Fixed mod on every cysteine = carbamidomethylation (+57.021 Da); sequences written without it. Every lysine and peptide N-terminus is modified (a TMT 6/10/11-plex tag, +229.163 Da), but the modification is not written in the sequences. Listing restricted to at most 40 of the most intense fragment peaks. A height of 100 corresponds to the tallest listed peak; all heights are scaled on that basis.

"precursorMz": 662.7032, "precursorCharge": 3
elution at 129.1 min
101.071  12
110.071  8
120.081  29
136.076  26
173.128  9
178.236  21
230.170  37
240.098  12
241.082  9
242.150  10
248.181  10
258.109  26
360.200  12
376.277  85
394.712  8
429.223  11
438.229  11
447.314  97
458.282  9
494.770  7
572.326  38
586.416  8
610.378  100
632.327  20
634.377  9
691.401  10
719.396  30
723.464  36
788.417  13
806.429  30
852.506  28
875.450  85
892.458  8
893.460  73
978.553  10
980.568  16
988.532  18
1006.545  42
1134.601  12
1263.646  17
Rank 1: VENFSSIQELYAK
Certainty: high
Lower-ranked matches: none
Error: +0.1 ppm | Explained intensity: 85% | Bonds covered: 11 of 12 | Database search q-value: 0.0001 | Species: Felis catus
Marked peaks:
ion	m/z
immonium Q	101.071
immonium F	120.081
immonium Y	136.076
intact tag	230.170
internal QE-H2O	240.098
internal IQ	242.150
internal QE	258.109
y1	376.277
y2	447.314
b2	458.282
b3	572.326
y3	610.378
a4	691.401
b4	719.396
y4	723.464
b5-H2O	788.417
b5	806.429
y5	852.506
b6-H2O	875.450
b6	893.460
a7	978.553
y6	980.568
b7-H2O	988.532
b7	1006.545
b8	1134.601
b9	1263.646

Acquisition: The sample analysed here came from Felis catus. Conditions of this sample: material: kidney medulla. Proteolysis: trypsin. MS/MS acquired on Orbitrap Fusion Lumos.